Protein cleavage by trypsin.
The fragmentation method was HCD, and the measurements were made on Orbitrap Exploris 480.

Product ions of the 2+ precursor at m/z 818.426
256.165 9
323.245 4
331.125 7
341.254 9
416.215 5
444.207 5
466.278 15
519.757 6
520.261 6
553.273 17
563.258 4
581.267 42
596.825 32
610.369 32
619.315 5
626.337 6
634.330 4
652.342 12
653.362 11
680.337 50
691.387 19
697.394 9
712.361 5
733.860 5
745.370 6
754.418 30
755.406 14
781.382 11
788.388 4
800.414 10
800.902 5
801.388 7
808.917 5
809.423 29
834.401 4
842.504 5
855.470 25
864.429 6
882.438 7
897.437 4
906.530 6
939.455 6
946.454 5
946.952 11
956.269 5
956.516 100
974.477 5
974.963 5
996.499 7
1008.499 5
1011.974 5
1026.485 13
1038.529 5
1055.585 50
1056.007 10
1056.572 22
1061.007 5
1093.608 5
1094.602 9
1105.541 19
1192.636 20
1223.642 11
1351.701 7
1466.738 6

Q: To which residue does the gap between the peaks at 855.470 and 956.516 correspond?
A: Between the peaks lies a gap of 101.046, matching threonine (T), for which the residue mass is 101.048.

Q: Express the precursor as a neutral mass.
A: Subtract 1.00728 from the m/z and multiply the result by 2: 1634.837 Da.

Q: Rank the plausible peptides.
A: GASDLHVTTGSPPQLR (near certain, 99%)

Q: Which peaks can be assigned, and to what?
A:
- y9, 956.52
- y10, 1055.59
- b7, 680.34
- b6, 581.27
- y5, 610.37
- y11++, 596.83
- y7, 754.42
- parent-H2O++, 809.42
- y8, 855.47
- y11, 1192.64
- b12-H2O, 1105.54
- b12-H2O++, 553.27
- b11, 1026.49
- a7, 652.34
- b8, 781.38
- y12++, 653.36
- y6, 697.39
- b9, 882.44
- b4, 331.13
- b9-H2O, 864.43
- b10, 939.46
- a5, 416.22
- b5, 444.21
- b6-H2O, 563.26